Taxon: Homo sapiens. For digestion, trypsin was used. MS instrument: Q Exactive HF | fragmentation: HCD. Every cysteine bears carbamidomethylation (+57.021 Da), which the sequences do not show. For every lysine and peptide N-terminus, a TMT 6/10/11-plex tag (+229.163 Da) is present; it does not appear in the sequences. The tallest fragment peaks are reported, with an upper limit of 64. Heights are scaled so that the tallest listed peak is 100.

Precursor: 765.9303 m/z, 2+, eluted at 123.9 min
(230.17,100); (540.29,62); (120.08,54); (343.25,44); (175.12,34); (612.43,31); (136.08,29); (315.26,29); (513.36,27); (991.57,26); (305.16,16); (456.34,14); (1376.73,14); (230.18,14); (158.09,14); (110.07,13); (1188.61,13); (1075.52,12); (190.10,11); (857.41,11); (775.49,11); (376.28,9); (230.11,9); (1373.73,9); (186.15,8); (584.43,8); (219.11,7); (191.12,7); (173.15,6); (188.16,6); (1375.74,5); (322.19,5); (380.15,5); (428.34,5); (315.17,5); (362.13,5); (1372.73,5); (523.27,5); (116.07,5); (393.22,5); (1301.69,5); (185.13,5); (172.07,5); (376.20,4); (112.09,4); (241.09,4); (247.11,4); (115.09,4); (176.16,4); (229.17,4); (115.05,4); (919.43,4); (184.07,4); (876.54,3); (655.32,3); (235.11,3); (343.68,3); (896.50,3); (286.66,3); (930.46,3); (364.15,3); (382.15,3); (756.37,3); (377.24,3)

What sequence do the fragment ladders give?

The 2+ precursor at m/z 765.9303 corresponds to a neutral mass of 1529.846 Da.

y-ion ladder, read starting at the C-terminus, from H2O plus a proton (19.018):
y1 175.12: +156.10 = R
y2 322.19: +147.07 = F
y3 393.22: +71.03 = A
y4 540.29: +147.07 = F
y5 655.32: +115.03 = D
y6 756.37: +101.05 = T
y7 919.43: +163.06 = Y
y(n) 1075.52: +156.09 = a mass that would fit R, or G + V
y(n) 1188.61: +113.09 = L/I
How far from the last y ion to MH+? 342.24 = L/I with the terminal +229.16

With a proton (1.007) as the starting point, the b ladder from the N-terminus reads:
b1 343.25: +342.24 = L/I with the terminal +229.16
b2 456.34: +113.09 = L/I
b3 513.36: +57.02 = G
b4 612.43: +99.07 = V
b5 775.49: +163.06 = Y
b6 876.54: +101.05 = T
b7 991.57: +115.03 = D

Assigned peptide LIGVYTDFAFR, theoretical mass 1529.845 Da. Caveat: nothing in these steps tells L from I.

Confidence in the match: 99%
Fragment assignments:
112.09 immonium R-NH3
120.08 immonium F
136.08 immonium Y
158.09 y1-NH3
175.12 y1
191.12 int(FA-CO)
219.11 int(FA)
230.17 whole tag
305.16 y2-NH3
315.26 a1
322.19 y2
343.25 b1
362.13 int(YTD-H2O)
364.15 int(TDF)
376.20 y3-NH3
380.15 int(YTD)
393.22 y3
428.34 a2
456.34 b2
513.36 b3
523.27 y4-NH3
540.29 y4
584.43 a4
612.43 b4
655.32 y5
756.37 y6
775.49 b5
876.54 b6
919.43 y7
991.57 b7
1075.52 y9
1188.61 y10